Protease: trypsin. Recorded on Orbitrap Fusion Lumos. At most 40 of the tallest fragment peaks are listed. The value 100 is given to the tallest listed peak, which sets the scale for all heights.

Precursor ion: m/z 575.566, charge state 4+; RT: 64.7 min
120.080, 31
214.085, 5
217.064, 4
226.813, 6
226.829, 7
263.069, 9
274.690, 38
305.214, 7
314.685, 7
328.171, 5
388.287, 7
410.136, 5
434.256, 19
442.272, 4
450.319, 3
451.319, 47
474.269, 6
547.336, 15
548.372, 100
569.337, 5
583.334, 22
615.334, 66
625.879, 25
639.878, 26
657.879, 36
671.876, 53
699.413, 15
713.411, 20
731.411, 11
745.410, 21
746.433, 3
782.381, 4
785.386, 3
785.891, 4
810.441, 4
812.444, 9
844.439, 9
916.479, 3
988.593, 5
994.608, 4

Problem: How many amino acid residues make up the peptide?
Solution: 14 residues in total.

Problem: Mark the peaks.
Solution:
y1 +K[+304.2071]: 451.319
y2 +P: 548.372
y2 2+: 274.690
y4 +M[+15.9949]D: 810.441
b1 +[+304.2071]-E: 434.256
b2 +I: 547.336
b5 2+ +PM[+15.9949]R: 474.269
b8 2+ +PGQ: 615.334
b9 2+ +L: 671.876
b10 2+ +F: 745.410
y4-CH4SO: 746.433
int M[+15.9949]D: 263.069
int FM[+15.9949]D: 410.136
immonium F: 120.080
whole tag: 305.214

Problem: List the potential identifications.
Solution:
  [+304.2071]-EIPM[+15.9949]RPGQLFM[+15.9949]DPK[+304.2071] (99%)